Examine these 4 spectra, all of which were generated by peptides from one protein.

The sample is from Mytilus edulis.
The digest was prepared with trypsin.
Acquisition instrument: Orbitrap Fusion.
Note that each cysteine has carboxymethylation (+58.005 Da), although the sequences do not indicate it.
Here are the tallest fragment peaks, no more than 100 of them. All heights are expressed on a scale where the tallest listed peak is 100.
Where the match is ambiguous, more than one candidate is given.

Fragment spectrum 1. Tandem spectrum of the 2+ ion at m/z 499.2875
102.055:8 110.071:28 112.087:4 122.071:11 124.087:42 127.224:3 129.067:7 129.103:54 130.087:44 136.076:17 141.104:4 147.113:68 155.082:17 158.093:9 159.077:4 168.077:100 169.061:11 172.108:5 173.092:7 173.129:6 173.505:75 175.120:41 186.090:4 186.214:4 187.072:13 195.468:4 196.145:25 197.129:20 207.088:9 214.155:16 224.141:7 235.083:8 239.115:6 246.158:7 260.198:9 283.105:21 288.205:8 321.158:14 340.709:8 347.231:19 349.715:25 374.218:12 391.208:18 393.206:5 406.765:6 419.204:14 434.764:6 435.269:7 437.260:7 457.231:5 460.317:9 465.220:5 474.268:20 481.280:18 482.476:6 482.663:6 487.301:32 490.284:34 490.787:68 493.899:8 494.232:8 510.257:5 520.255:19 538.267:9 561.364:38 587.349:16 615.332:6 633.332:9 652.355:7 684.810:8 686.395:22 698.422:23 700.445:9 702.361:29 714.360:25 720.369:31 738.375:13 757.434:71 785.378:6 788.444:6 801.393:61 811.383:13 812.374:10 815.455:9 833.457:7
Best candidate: EGLHTLSIK
Probability: 0.99
Assignments: 147.113 y1 +K | 260.198 y2 +I | 347.231 y3 +S | 460.317 y4 +L | 561.364 y5 +T | 698.422 y6 +H | 349.715 y6^2 | 434.764 y8^2 +GL | 187.072 b2 +EG | 538.267 b5 +LHT | 738.375 b7 +LS | 129.103 y1-H2O | 130.087 y1-NH3 | 340.709 y6-H2O^2 | 169.061 b2-H2O | 419.204 b4-H2O | 520.255 b5-H2O | 633.332 b6-H2O | 720.369 b7-H2O | 833.457 b8-H2O | 102.055 a1 | 159.077 a2 | 490.284 prec-H2O^2 | 110.071 immonium H

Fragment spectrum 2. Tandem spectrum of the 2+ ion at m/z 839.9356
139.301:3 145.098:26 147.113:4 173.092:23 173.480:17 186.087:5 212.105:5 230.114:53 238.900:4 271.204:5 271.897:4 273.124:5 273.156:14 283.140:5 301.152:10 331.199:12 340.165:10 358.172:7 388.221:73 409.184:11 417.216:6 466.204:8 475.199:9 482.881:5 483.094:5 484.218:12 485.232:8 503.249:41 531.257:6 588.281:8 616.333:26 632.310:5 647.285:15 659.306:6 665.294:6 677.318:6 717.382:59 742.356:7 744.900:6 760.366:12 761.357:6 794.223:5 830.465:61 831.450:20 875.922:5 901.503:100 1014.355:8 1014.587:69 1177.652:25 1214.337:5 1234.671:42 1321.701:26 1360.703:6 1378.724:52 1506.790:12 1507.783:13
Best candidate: TAGAGSGYLALTIDGPSK
Probability: 0.99
Assignments: 147.113 y1 +K | 331.199 y3 +PS | 388.221 y4 +G | 503.249 y5 +D | 616.333 y6 +I | 717.382 y7 +T | 830.465 y8 +L | 901.503 y9 +A | 1014.587 y10 +L | 1177.652 y11 +Y | 1234.671 y12 +G | 1321.701 y13 +S | 1378.724 y14 +G | 1506.790 y16 +GA | 173.092 b2 +TA | 230.114 b3 +G | 301.152 b4 +A | 358.172 b5 +G | 665.294 b8 +SGY | 485.232 y5-H2O | 1360.703 y14-H2O | 212.105 b3-H2O | 283.140 b4-H2O | 340.165 b5-H2O | 484.218 b7-H2O | 647.285 b8-H2O | 760.366 b9-H2O | 145.098 a2 | 273.156 a4 | 186.087 int. GAG | 1507.783 y16 iso1

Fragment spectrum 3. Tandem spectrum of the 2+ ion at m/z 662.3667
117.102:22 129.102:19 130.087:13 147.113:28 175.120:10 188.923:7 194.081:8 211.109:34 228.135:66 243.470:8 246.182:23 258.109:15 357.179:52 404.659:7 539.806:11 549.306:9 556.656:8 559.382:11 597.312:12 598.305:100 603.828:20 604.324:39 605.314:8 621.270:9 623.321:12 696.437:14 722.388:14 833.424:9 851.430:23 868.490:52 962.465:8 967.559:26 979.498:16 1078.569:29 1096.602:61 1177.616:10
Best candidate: VQEVGDHTLVVK
Probability: 0.99
Assignments: 147.113 y1 +K | 246.182 y2 +V | 559.382 y5 +TLV | 696.437 y6 +H | 868.490 y8 +GD | 967.559 y9 +V | 1096.602 y10 +E | 228.135 b2 +VQ | 357.179 b3 +E | 1177.616 b11 | 129.102 y1-H2O | 130.087 y1-NH3 | 603.828 y11-H2O^2 | 604.324 y11-NH3^2 | 211.109 b2-NH3 | 962.465 b9-NH3 | 258.109 int. QE

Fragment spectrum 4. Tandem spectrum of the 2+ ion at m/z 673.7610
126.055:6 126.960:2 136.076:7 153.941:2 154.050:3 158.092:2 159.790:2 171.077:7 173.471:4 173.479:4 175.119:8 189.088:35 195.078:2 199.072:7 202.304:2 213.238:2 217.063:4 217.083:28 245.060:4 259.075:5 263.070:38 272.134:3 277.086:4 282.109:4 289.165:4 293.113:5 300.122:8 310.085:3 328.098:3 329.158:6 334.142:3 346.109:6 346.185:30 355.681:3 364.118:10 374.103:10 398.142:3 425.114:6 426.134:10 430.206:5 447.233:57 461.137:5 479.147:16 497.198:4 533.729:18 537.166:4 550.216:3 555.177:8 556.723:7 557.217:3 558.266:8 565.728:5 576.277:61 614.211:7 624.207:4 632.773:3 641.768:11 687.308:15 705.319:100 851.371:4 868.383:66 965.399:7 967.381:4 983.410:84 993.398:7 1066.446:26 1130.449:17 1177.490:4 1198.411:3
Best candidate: SEM(+15.99)DYEETGNR
Probability: 0.99
Assignments: 175.119 y1 +R | 289.165 y2 +N | 346.185 y3 +G | 447.233 y4 +T | 576.277 y5 +E | 705.319 y6 +E | 868.383 y7 +Y | 983.410 y8 +D | 1130.449 y9 +M(+15.99) | 565.728 y9^2 | 217.083 b2 +SE | 364.118 b3 +M(+15.99) | 479.147 b4 +D | 158.092 y1-NH3 | 272.134 y2-NH3 | 329.158 y3-NH3 | 430.206 y4-NH3 | 558.266 y5-H2O | 687.308 y6-H2O | 965.399 y8-H2O | 1066.446 y9-CH4SO | 533.729 y9-CH4SO^2 | 556.723 y9-H2O^2 | 557.217 y9-NH3^2 | 199.072 b2-H2O | 300.122 b3-CH4SO | 346.109 b3-H2O | 461.137 b4-H2O | 189.088 a2 | 641.768 prec-CH4SO^2 | 259.075 int. EM(+15.99)-H2O | 263.070 int. M(+15.99)D | 277.086 int. EM(+15.99) | 293.113 int. YE | 426.134 int. M(+15.99)DY | 555.177 int. EM(+15.99)DY | 136.076 immonium Y

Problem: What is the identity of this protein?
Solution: FLNA (MEDL_20938, A0A8S3RF35).

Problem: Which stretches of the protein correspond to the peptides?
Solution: SEMDYEETGNR (244-254), EGLHTLSIK (363-371), TAGAGSGYLALTIDGPSK (608-625), VQEVGDHTLVVK (770-781).

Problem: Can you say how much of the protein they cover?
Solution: 50/797 residues (6%).